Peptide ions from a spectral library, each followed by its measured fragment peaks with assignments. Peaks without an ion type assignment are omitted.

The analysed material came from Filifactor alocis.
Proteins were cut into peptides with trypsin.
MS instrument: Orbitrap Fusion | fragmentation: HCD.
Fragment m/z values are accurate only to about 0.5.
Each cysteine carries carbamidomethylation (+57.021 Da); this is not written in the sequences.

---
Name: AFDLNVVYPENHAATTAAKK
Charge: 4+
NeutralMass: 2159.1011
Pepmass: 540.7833
ions:
  - {mz: 147.04, y: 0.105, ann: "y1"}
  - {mz: 191.16, y: 0.253, ann: "a2"}
  - {mz: 201.21, y: 0.106, ann: "b2-H2O"}
  - {mz: 334.10, y: 0.138, ann: "b3"}
  - {mz: 413.67, y: 0.186, ann: "y12^3"}
  - {mz: 506.98, y: 0.177, ann: "y10^2"}
  - {mz: 543.33, y: 0.070, ann: "b5-H2O"}
  - {mz: 561.27, y: 0.249, ann: "b5"}
  - {mz: 610.89, y: 0.186, ann: "y12-H2O^2"}
  - {mz: 619.64, y: 0.873, ann: "y12^2 or y6"}
  - {mz: 643.23, y: 0.131, ann: "b6-NH3"}
  - {mz: 660.35, y: 0.341, ann: "b6"}
  - {mz: 661.31, y: 0.144, ann: "b6 M+1"}
  - {mz: 701.50, y: 1.000, ann: "y13^2"}
  - {mz: 751.16, y: 0.206, ann: "y14^2"}
  - {mz: 761.46, y: 0.127, ann: "y8"}
  - {mz: 800.49, y: 0.069, ann: "y15^2"}
  - {mz: 898.50, y: 0.106, ann: "y9"}
  - {mz: 1012.46, y: 0.077, ann: "y10"}
  - {mz: 1238.62, y: 0.084, ann: "y12"}
Chance of being right: 99%